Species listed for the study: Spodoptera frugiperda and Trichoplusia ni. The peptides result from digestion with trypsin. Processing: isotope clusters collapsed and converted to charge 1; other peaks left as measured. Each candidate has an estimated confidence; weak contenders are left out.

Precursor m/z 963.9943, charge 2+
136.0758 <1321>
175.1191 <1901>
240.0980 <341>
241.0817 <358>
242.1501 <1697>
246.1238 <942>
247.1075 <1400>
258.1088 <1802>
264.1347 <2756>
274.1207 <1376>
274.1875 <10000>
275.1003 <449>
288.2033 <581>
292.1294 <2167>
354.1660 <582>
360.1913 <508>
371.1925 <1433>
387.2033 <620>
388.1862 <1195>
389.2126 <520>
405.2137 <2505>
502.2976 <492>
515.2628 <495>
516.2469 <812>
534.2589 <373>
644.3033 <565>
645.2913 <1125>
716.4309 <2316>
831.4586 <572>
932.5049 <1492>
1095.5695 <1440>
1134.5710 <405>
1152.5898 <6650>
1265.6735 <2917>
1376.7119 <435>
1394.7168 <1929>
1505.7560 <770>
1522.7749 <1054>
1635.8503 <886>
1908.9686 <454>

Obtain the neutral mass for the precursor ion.
1925.974 Da, where the mass equals 2 times (m/z − 1.00728).

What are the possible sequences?
  QYLQEIGYTDTILDVR - 99%

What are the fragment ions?
y1+ +R	175.1191
y2+ +V	274.1875
y3+ +D	389.2126
y4+ +L	502.2976
y6+ +TI	716.4309
y7+ +D	831.4586
y8+ +T	932.5049
y9+ +Y	1095.5695
y10+ +G	1152.5898
y11+ +I	1265.6735
y12+ +E	1394.7168
y13+ +Q	1522.7749
y14+ +L	1635.8503
b2+ +QY	292.1294
b3+ +L	405.2137
y10-H2O+	1134.5710
y12-H2O+	1376.7119
y13-NH3+	1505.7560
b2-H2O+	274.1207
b2-NH3+	275.1003
b3-H2O+	387.2033
b3-NH3+	388.1862
b4-H2O+	515.2628
b4-NH3+	516.2469
b5-H2O+	644.3033
b5-NH3+	645.2913
a2+	264.1347
int QE-H2O	240.0980
int LQ	242.1501
int QE	258.1088
int LQE	371.1925
int YLQE	534.2589
imm(Y)	136.0758

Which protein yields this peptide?
SFRICE_002609 (LOC118265212, A0A2H1VCR1, Spodoptera frugiperda), residues 153 to 168 (shared; other genes: 1).

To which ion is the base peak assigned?
m/z 274.1875: y2+, the last 2 residues (VR), charge 1+.

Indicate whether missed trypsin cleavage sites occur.
Zero.